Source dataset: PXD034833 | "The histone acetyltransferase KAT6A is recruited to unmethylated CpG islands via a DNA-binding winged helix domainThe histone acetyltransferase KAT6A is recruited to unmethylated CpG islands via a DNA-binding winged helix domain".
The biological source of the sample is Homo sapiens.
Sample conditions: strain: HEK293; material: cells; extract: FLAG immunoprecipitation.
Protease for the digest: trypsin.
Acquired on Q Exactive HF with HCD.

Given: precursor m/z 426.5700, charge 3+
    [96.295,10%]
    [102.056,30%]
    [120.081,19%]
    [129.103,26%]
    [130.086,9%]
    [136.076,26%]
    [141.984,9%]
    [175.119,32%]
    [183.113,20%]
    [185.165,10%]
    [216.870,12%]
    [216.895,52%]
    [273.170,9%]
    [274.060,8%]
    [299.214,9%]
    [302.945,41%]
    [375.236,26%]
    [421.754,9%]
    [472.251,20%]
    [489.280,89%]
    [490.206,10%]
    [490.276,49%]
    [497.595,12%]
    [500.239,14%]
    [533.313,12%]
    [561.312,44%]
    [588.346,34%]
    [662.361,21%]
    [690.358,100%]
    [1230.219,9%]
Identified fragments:
* 175.119 = y1
* 375.236 = y3
* 489.280 = y4
* 588.346 = y5
* 490.276 = b4
* 561.312 = b5
* 690.358 = b6
* 472.251 = y4-NH3
* 662.361 = a6
* 102.056 = imm(E)
* 136.076 = imm(Y)
Putative peptide: ARVYAEVNSLR (99%)
Theoretical neutral mass: 1276.6888 Da
Precursor mass error: -0.5 ppm
Share of listed intensity explained: 61%
Species: Homo sapiens
Order not shown by the fragments: A1-Y4, S9-L10